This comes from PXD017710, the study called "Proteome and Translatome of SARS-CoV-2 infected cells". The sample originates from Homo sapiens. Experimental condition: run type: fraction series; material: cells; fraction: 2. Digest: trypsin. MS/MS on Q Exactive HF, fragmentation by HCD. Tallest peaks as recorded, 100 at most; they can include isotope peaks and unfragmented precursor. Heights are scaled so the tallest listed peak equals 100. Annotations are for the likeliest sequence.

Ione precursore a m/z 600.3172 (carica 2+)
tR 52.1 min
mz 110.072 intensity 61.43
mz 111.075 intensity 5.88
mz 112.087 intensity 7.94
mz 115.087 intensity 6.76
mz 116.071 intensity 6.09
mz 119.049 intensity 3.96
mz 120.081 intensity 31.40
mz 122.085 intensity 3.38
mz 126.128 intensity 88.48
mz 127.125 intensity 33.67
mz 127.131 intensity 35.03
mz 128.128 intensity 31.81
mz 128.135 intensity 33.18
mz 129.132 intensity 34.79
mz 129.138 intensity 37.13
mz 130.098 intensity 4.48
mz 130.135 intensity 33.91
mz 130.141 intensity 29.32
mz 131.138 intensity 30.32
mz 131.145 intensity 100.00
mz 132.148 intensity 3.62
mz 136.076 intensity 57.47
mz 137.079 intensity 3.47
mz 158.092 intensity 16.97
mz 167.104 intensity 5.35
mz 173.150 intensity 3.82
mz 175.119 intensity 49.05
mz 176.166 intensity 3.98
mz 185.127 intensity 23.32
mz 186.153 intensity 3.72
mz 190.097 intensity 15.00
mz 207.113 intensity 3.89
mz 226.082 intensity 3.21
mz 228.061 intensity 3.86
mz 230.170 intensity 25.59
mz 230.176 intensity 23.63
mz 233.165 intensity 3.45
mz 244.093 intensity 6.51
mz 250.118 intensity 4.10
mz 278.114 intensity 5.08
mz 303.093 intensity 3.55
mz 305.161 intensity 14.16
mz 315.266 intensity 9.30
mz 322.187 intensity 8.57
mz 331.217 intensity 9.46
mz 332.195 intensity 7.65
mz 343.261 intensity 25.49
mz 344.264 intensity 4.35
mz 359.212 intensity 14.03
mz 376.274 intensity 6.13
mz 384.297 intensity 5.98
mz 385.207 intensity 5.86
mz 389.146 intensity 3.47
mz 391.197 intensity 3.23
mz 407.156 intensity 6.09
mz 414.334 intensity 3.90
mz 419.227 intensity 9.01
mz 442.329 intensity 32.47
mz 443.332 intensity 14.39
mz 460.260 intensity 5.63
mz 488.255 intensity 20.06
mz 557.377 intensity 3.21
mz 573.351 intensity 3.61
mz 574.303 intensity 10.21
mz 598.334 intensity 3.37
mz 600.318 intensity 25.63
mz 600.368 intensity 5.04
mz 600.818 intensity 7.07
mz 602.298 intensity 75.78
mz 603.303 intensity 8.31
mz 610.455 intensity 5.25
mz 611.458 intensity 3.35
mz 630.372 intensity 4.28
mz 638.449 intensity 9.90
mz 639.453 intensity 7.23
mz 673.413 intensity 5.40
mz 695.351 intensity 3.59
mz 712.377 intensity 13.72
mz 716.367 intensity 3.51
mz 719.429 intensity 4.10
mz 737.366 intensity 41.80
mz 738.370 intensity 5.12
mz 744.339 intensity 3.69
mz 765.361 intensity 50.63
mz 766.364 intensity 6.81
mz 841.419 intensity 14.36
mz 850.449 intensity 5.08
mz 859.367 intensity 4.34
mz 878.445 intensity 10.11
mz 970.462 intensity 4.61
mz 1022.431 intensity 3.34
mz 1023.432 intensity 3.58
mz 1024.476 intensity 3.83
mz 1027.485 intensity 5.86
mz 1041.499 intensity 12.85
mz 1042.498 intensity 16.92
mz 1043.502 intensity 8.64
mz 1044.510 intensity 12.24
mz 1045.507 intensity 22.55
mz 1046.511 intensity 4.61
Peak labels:
ion	m/z
imm R-NH3	112.087
imm F	120.081
reporter ion	126.128
reporter ion	127.125
reporter ion	127.131
reporter ion	128.128
reporter ion	128.135
reporter ion	129.132
reporter ion	129.138
reporter ion	130.135
reporter ion	130.141
reporter ion	131.138
reporter ion	131.145
reporter ion isotope	132.148
imm Y	136.076
imm Y isotope	137.079
y(1)-NH3	158.092
y(1)	175.119
int EN-H2O	226.082
tag ion	230.170
int EN	244.093
int NY-CO	250.118
int NY	278.114
y(2)-NH3	305.161
y(2)	322.187
a(1)	331.217
b(1)	359.212
int ENY-H2O	389.146
int NYI	391.197
int ENY	407.156
a(2)	460.260
b(2)	488.255
a(3)	574.303
y(4)	598.334
p++	600.318
p++ isotope	600.818
b(3)	602.298
b(3) isotope	603.303
y(5)-NH3	695.351
y(5)	712.377
a(4)	737.366
a(4) isotope	738.370
b(4)	765.361
b(4) isotope	766.364
y(6)	841.419
a(5)	850.449
b(5)	878.445
Possible peptides:
1) [TMT6plex]-EENYIFR - 99%
Modified residues: a TMT 6/10/11-plex tag on the N-terminus
Error: +1.1 ppm
Bond coverage: 6 of 6
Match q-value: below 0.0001
Taxon: Homo sapiens
Observed mass: 1198.620 Da